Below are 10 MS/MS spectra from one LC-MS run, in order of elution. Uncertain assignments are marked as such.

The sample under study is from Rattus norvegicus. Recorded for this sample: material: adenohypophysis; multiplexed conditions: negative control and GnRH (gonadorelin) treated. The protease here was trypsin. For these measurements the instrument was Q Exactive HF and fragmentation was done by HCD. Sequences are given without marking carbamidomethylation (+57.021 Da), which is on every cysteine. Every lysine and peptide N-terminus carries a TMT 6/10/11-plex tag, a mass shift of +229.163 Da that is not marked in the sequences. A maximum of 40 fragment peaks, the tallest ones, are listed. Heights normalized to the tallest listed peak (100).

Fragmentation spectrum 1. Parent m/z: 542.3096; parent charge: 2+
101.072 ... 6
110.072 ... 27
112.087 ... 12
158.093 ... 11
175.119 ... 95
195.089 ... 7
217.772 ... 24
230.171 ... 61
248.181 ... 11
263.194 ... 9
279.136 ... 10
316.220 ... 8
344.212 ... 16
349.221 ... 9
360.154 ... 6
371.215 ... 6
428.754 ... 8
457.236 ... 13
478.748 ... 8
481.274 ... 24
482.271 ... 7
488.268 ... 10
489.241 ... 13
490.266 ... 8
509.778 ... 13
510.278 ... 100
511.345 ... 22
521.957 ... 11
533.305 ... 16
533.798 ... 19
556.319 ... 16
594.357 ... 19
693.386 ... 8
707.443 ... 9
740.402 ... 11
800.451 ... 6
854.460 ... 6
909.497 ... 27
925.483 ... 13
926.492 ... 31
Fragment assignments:
mz,ion
175.119,y(1)
490.266,y(4)
740.402,y(6)
344.212,b(1)
481.274,b(2)
594.357,b(3)
707.443,b(4)
909.497,b(6)
158.093,y(1)-NH3
360.154,y(3)-NH3
316.220,a(1)
533.305,prec-H2O^2+
533.798,prec-NH3^2+
110.072,immonium H
112.087,immonium R-NH3
230.171,intact tag
Peptide: NHIISDR, 0.98
Modified residues: only the fixed ones | Protein: Cullin-4A (Cul4a, B2RYJ3)

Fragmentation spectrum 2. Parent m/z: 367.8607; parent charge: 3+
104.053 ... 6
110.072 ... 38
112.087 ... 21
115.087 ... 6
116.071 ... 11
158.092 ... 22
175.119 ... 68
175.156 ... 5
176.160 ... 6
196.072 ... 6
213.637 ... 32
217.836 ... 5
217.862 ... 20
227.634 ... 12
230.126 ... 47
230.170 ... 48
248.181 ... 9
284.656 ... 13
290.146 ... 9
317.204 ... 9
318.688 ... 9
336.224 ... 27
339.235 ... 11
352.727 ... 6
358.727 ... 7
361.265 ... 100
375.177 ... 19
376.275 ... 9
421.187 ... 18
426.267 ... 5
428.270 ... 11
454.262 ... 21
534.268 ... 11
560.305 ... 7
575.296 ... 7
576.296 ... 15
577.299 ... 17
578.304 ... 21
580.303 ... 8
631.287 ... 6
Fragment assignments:
mz,ion
175.119,y(1)
290.146,y(2)
421.187,y(3)
534.268,y(4)
317.204,b(1)
454.262,b(2)
227.634,b(2)^2+
284.656,b(3)^2+
158.092,y(1)-NH3
631.287,y(5)-NH3
426.267,a(2)
104.053,immonium M
110.072,immonium H
112.087,immonium R-NH3
230.170,intact tag
Peptide: SHNLMDR, 0.99
Modified residues: only the fixed ones

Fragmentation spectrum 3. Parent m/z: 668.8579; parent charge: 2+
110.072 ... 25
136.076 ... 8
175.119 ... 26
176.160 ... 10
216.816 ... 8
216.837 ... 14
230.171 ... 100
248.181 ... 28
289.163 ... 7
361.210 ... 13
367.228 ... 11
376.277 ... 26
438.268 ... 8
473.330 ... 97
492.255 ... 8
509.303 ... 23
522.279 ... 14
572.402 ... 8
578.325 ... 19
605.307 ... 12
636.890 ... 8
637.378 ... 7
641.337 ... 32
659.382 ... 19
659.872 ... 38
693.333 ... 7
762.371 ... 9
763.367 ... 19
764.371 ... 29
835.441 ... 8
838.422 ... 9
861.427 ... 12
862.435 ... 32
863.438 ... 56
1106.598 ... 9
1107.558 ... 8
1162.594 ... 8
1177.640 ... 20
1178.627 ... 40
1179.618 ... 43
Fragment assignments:
mz,ion
175.119,y(1)
838.422,b(6)
1162.594,b(10)
763.367,b(5)-H2O
230.171,intact tag
Peptide: SSETFGPAGVR, 0.60

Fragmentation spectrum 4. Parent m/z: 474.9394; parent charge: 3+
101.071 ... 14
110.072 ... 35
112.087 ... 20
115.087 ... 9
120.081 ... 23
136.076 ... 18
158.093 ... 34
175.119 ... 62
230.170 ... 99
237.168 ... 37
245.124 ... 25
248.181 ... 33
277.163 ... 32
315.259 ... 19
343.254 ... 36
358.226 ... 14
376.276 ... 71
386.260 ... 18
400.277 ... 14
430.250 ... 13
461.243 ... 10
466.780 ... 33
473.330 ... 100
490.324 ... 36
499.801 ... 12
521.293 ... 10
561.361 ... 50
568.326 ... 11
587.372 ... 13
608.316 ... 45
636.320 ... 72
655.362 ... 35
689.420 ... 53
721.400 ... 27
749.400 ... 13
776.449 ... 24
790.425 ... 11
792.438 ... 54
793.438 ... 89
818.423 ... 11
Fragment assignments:
mz,ion
376.276,y(1)
473.330,y(2)
237.168,y(2)^2+
587.372,y(3)
358.226,b(1)
521.293,b(2)
636.320,b(3)
749.400,b(4)
818.423,b(5)-H2O
101.071,immonium Q
136.076,immonium Y
230.170,intact tag
Peptide: QYDISNPK, 0.99
Modified residues: only the fixed ones | Protein: Methanethiol oxidase (Selenbp1, Q8VIF7)

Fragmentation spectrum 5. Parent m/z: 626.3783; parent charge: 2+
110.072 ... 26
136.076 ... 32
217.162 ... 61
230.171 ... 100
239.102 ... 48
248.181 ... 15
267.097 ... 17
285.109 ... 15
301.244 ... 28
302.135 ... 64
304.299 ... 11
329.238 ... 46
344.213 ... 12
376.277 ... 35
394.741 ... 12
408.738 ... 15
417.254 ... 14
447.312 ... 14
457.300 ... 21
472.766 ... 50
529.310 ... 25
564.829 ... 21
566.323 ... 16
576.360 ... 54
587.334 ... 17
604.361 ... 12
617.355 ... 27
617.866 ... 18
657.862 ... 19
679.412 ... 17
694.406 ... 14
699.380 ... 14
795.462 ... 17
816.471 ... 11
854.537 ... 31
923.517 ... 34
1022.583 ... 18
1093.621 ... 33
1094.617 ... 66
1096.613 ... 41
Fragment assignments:
mz,ion
376.277,y(1)
694.406,y(4)
795.462,y(5)
923.517,y(6)
329.238,b(1)
457.300,b(2)
301.244,a(1)
617.866,prec-NH3^2+
230.171,intact tag
Peptide: VQTGNFK, 0.98
Modified residues: only the fixed ones | Protein: Utrophin (Utrn, G3V7L1)

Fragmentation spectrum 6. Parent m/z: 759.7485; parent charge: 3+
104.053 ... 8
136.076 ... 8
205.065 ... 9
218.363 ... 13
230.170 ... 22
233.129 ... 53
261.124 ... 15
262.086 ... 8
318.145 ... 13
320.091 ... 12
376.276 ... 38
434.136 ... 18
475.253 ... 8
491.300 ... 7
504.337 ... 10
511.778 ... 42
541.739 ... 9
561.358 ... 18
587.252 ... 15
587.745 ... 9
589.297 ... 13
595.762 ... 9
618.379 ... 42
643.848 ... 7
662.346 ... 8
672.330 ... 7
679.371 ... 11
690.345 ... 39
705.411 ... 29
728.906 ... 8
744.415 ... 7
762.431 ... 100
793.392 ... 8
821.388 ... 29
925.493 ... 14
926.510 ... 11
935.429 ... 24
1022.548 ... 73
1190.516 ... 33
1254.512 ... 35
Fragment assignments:
mz,ion
376.276,y(1)
491.300,y(2)
643.848,b(8)^2+
679.371,b(9)^2+
728.906,b(10)^2+
230.170,intact tag
Peptide: AKNCPEGAAVCAVDK, 0.90
Modified residues: only the fixed ones | Protein: Cation-independent mannose-6-phosphate receptor (Igf2r, G3V824)
Probably mixed in: MGGGGTMNM(+15.99)GDPYGSGGQK, 3+, precursor 759.36. Ions: b(3) 475.253, y(2) 504.337, y(3) 561.358, b(5) 589.297, y(4) 618.379, b(6) 690.345, y(5) 705.411, y(6) 762.431, b(7) 821.388, y(7) 925.493, b(8) 935.429, y(8) 1022.548, b(11) 1254.512

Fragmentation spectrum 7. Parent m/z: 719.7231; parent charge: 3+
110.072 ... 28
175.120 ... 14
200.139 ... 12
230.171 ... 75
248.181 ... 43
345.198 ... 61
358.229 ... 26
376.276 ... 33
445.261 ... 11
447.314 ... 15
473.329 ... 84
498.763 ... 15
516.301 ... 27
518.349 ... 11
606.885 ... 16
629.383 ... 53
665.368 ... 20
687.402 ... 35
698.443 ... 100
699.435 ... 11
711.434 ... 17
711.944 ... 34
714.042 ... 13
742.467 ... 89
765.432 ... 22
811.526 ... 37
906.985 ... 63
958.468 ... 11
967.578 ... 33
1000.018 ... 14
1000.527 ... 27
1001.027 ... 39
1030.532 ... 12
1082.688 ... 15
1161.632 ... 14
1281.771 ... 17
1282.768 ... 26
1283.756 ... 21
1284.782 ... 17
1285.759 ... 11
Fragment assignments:
mz,ion
765.432,y(4)
1161.632,y(8)
906.985,y(13)^2+
345.198,b(1)
498.763,b(6)^2+
714.042,prec-NH3^3+
110.072,immonium H
230.171,intact tag
Peptide: DPNHFRPEGLPEKY, 0.60
Probably mixed in: QSAILPQPK, 2+, precursor 720.45. Ions: y(1) 376.276, b(2) 445.261, y(2) 473.329, b(4) 629.383, y(4) 698.443, b(5) 742.467, y(5) 811.526, b(7) 967.578

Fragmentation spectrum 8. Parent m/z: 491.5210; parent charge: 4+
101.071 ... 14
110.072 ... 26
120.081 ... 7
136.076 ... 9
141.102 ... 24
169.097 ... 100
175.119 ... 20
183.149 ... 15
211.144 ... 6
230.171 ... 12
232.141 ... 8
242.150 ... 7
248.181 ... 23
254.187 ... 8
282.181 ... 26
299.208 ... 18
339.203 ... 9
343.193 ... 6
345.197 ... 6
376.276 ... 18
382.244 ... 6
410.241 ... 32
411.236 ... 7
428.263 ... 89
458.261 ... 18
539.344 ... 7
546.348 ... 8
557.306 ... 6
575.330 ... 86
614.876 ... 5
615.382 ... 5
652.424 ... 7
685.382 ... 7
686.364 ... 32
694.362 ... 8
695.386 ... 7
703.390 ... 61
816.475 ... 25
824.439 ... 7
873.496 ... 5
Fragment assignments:
mz,ion
376.276,y(1)
539.344,y(2)
652.424,y(3)
458.261,b(2)
686.364,b(4)
110.072,immonium H
136.076,immonium Y
230.171,intact tag
Peptide: NNIDYEPVHLYK, 0.90
Modified residues: only the fixed ones | Protein: 5'-nucleotidase domain containing 3 (Nt5dc3, D3ZAI6)

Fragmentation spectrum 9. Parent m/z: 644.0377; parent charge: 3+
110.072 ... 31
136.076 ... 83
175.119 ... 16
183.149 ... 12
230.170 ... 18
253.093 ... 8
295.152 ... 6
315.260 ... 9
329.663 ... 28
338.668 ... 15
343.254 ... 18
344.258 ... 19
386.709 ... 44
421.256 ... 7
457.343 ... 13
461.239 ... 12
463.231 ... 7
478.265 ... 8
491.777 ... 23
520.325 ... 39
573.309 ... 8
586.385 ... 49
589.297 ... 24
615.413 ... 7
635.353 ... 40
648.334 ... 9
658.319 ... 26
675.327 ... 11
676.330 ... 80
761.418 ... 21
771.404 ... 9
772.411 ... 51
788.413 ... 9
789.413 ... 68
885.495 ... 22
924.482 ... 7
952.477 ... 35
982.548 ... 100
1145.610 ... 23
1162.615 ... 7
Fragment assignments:
mz,ion
230.170,intact tag
Peptide: ANEQLAAVVAETQK, 0.60; QNGEIRTLRQISER picked at isotope +1, 0.15
More than one peptide fits the precursor and some of the fragments.

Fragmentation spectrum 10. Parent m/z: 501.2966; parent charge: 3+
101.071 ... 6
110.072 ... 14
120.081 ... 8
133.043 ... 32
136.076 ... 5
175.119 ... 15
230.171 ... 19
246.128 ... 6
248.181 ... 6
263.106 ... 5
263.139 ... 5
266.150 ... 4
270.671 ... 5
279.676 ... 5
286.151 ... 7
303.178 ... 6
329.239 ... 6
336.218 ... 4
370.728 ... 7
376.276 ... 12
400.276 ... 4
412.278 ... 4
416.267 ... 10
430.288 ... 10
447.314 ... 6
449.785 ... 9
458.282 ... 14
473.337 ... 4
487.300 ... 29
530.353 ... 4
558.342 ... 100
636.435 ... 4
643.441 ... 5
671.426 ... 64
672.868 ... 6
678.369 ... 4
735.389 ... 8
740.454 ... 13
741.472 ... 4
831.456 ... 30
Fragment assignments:
mz,ion
175.119,y(1)
303.178,y(2)
416.267,y(3)
487.300,y(4)
279.676,y(5)^2+
336.218,y(6)^2+
329.239,b(1)
430.288,b(2)
558.342,b(3)
671.426,b(4)
831.456,b(5)
286.151,y(2)-NH3
412.278,b(2)-H2O
530.353,a(3)
101.071,immonium Q
133.043,immonium C(cam)
230.171,intact tag
Peptide: VTQLCLAAIQR, 0.99
Modified residues: only the fixed ones